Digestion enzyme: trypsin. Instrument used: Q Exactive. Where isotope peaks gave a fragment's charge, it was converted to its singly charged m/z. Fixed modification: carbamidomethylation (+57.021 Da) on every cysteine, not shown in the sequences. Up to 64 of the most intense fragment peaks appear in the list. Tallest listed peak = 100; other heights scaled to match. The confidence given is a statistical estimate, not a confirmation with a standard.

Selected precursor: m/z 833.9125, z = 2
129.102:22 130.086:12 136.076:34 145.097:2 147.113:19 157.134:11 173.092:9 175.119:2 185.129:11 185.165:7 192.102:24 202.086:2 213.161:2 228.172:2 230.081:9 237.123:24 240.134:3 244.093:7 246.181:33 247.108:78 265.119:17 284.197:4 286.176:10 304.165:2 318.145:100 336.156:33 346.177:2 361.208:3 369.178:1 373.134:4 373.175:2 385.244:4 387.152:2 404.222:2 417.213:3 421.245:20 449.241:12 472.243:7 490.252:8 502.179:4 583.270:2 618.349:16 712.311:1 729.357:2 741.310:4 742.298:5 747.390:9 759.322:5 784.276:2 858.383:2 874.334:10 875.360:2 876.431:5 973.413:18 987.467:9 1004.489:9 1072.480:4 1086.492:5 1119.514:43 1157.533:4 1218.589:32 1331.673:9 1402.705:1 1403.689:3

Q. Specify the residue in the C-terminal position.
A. Residue: lysine (K).

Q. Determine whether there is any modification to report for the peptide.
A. Negative.

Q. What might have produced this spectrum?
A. YTALVDQEEKEDVK (confidence 0.99)

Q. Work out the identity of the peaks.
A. y1-H2O+ = 129.102, y1-NH3+ = 130.086, imm. Y = 136.076, int. TA-CO = 145.097, y1+ = 147.113, int. AL-CO = 157.134, int. TA = 173.092, int. AL = 185.129, int. LV-CO = 185.165, int. LV = 213.161, y2-H2O+ = 228.172, a2+ = 237.123, int. DQ = 244.093, y2+ = 246.181, b2-H2O+ = 247.108, b2+ = 265.119, int. ALV = 284.197, int. TAL = 286.176, b3-H2O+ = 318.145, b3+ = 336.156, y3+ = 361.208, int. DQE = 373.134, int. KED = 373.175, int. TALV = 385.244, int. QEE = 387.152, a4+ = 421.245, b4+ = 449.241, y4-H2O+ = 472.243, y4+ = 490.252, int. DQEE = 502.179, y5+ = 618.349, y6+ = 747.390, y7+ = 876.431, y8-NH3+ = 987.467, y8+ = 1004.489, y9+ = 1119.514, y10+ = 1218.589, y11+ = 1331.673, y12+ = 1402.705

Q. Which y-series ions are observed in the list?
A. y1, y2, y3, y4, y5, y6, y7, y8, y9, y10, y11 and y12.

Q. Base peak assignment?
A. m/z 318.145 is assigned as b3-H2O+, that is, the first 3 residues (YTA), charge 1+ after loss of water.